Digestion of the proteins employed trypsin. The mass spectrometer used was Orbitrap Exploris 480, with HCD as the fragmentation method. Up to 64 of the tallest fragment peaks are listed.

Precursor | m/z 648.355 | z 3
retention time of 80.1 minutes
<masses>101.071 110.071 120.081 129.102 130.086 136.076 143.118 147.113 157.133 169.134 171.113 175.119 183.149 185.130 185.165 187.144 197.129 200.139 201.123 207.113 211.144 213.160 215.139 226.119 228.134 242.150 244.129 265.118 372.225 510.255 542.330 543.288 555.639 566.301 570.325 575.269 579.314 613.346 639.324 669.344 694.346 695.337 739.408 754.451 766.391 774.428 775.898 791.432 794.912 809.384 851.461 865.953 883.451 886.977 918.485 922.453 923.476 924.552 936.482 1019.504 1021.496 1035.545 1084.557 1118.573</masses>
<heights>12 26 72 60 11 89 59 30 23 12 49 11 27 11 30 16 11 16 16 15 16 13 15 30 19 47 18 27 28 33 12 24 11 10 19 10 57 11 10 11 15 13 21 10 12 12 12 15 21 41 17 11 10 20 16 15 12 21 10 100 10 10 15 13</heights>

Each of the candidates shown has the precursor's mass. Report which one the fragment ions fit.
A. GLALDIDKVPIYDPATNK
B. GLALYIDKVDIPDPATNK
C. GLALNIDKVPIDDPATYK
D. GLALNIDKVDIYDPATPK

C
The b and y ions that match come to 7 for A, 7 for B, 13 for C and 10 for D.

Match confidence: high, 99%
Ion assignments: y(9) (1019.504), imm(Y) (136.076), y(1)-H2O (129.102), a(2) (143.118), y(5) (579.314), b(2) (171.113), b(3) (242.150), y(9) 2+ (510.255), y(1) (147.113), PI-CO internal (183.149), TY internal (265.118), LA-CO internal (157.133), b(9) (924.552), y(14) 2+ (794.912), y(16) 2+ (886.977), LN internal (228.134), DK internal (244.129), y(15) 2+ (851.461), PI internal (211.144), LN-CO internal (200.139), y(8) (922.453), y(6) (694.346), y(10) (1118.573), VP-CO internal (169.134), LA internal (185.130), y(1)-NH3 (130.086), VP internal (197.129)